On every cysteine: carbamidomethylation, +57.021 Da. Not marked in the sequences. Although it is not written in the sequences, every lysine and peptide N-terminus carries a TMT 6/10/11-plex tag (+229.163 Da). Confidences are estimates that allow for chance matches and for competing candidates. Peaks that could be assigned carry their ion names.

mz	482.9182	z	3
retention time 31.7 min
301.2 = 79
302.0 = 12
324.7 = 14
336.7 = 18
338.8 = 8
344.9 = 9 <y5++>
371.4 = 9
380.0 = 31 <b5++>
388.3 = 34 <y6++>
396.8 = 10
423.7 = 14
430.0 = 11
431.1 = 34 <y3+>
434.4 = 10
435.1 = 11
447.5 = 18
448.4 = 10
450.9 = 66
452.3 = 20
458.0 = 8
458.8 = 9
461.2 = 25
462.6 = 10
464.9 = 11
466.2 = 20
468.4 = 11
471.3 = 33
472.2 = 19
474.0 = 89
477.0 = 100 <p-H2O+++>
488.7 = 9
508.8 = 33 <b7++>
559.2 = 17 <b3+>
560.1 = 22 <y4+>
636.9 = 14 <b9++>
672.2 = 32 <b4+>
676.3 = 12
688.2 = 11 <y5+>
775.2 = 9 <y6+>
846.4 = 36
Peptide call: EEALSQEQQR
Confidence: near certain
Not ruled out: none
Precursor error: +1.0 ppm; Explained intensity: 36%; Backbone bonds with an ion: 6 of 9; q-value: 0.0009; Protein match: Huntingtin-interacting protein 1-related protein (Hip1r, Q9JKY5); Protein positions: 581-590; Organism: Mus musculus; Order not fixed by the main ion series: E1-A3

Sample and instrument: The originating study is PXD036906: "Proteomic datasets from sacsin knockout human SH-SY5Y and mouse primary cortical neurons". Source organism: Mus musculus. enzyme=trypsin. Fragment ions were generated by CID. The fragment scans are low resolution (about ±0.5 m/z).